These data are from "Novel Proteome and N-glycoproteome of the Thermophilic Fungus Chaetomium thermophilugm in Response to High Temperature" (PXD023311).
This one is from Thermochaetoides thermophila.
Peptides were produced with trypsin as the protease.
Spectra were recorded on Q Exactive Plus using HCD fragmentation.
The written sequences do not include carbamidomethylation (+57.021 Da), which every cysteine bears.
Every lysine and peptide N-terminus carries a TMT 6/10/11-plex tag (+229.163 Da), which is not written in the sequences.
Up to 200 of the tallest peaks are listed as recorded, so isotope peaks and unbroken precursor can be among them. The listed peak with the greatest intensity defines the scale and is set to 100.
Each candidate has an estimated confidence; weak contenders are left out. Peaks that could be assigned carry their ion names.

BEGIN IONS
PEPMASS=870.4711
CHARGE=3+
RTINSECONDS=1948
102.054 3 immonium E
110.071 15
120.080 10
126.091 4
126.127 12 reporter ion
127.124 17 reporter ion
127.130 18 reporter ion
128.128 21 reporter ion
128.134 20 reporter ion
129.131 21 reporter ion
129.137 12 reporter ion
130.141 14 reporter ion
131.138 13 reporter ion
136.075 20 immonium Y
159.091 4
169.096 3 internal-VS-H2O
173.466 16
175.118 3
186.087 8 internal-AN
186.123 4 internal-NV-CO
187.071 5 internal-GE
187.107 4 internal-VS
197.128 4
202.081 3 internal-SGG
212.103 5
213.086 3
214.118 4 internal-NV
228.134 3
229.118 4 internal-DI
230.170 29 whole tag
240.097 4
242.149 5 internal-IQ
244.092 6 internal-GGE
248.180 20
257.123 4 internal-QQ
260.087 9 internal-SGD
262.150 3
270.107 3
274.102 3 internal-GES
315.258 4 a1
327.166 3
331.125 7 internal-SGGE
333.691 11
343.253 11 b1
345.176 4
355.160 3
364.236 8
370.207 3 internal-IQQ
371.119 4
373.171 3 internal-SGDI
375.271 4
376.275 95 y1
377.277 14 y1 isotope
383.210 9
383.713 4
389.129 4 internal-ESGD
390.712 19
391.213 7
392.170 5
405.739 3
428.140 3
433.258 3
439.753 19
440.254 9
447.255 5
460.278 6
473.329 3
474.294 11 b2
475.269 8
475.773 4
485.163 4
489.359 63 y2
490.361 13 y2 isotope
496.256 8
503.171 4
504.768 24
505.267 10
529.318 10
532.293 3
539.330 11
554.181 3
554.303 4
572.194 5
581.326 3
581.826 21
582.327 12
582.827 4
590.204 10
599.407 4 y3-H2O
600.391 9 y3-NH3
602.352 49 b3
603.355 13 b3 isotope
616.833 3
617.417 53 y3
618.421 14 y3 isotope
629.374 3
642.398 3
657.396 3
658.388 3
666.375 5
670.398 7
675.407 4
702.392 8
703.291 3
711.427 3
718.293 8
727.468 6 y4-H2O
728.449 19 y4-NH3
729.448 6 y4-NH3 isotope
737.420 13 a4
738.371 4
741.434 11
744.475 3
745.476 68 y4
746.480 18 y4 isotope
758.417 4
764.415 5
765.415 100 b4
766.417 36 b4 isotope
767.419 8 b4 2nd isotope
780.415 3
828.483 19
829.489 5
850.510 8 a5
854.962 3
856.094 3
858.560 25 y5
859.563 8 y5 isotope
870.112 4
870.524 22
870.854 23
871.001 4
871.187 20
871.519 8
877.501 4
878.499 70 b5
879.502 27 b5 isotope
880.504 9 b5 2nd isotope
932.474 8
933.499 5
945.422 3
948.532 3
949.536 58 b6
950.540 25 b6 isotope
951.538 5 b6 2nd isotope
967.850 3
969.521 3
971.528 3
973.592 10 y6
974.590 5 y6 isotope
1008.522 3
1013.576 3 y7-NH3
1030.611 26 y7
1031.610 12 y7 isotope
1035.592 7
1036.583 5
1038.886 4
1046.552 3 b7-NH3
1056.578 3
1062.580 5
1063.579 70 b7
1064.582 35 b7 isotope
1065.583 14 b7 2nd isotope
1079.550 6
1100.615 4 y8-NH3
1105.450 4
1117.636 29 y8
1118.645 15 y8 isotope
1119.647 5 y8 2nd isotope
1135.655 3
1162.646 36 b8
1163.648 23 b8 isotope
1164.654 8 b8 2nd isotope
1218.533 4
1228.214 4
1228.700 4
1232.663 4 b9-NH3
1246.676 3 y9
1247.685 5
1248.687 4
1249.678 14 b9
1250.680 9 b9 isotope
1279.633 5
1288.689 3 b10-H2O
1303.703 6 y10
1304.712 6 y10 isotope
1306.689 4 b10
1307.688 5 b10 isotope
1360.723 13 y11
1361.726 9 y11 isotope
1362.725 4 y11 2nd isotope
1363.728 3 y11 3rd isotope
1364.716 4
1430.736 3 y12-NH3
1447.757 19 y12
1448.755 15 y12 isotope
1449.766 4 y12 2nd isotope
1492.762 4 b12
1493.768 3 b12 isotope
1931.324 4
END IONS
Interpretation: IMQYIANVSGGESGDIQQIK
Estimated probability: 99%
Precursor error: -0.8 ppm; Share of listed intensity explained: 70%; Bond coverage: 19 of 19; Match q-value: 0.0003; Protein's organism: Chaetomium thermophilum; Precursor neutral mass: 2608.391 Da